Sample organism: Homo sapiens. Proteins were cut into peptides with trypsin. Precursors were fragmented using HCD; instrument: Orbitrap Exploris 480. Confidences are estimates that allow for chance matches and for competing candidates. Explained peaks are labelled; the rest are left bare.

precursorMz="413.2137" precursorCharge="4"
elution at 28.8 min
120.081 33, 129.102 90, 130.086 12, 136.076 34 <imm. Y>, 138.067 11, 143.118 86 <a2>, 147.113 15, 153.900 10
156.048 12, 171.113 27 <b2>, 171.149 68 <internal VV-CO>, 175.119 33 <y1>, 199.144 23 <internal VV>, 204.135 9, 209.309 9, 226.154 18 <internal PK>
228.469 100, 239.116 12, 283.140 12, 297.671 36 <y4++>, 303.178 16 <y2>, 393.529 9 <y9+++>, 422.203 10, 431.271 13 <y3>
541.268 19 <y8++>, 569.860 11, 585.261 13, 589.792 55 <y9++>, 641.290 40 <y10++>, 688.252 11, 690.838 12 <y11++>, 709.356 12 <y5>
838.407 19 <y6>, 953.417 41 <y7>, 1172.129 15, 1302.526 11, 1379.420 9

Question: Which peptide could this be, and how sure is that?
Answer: AVVVCPKDEDYKQR
Certainty: almost certain, 99%